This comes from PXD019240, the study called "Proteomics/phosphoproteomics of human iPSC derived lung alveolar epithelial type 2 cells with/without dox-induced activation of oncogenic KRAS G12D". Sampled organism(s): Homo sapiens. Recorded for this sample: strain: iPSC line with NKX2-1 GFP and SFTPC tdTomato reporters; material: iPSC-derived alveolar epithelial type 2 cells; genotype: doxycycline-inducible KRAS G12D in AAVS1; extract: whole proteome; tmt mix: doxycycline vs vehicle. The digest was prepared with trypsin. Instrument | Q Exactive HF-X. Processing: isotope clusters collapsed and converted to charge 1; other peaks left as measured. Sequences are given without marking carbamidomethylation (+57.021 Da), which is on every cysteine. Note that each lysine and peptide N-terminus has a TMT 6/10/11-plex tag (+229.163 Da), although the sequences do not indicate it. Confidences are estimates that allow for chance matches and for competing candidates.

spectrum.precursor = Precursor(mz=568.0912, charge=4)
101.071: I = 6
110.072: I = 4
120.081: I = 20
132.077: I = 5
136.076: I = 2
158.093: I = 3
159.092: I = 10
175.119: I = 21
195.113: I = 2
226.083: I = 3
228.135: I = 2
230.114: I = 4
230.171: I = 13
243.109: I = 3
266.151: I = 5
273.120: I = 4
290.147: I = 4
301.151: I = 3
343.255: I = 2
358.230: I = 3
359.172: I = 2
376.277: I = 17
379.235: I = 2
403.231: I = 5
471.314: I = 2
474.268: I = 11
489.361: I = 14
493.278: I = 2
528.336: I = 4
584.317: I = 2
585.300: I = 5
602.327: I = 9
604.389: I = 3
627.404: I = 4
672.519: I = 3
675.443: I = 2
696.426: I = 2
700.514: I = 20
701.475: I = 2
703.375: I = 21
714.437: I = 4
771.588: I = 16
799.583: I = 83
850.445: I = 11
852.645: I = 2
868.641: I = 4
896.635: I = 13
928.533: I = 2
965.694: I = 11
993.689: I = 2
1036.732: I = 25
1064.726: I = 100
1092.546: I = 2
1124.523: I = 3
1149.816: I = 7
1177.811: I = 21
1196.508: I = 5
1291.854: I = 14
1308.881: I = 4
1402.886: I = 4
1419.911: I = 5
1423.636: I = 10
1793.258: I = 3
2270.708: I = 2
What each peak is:
- 101.071: imm Q
- 120.081: imm F
- 158.093: y1-17
- 175.119: y1
- 195.113: internal PP
- 228.135: internal IN
- 230.114: internal TQ
- 230.171: tag ion
- 243.109: internal NQ
- 266.151: internal PPA
- 273.120: y2-17
- 290.147: y2
- 301.151: internal TQA
- 343.255: b1
- 379.235: internal PPAI
- 403.231: y3
- 474.268: y4
- 493.278: internal PPAIN
- 584.317: y5-18
- 585.300: y5-17
- 602.327: y5
- 672.519: a2
- 700.514: b2
- 703.375: y6
- 771.588: a3
- 799.583: b3
- 850.445: y7
- 868.641: a4
- 896.635: b4
- 965.694: a5
- 993.689: b5
- 1036.732: a6
- 1064.726: b6
- 1092.546: y9
- 1149.816: a7
- 1177.811: b7
- 1291.854: b8
- 1402.886: b9-17
- 1419.911: b9
Leading candidate: LKVPPAINQFTQALDR, probability 0.99
Mods: only the fixed ones | Molecular formula: C98[13C]8H175N25[15N]2O27 | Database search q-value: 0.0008 | Species: Homo sapiens | Precursor neutral mass: 2268.336 Da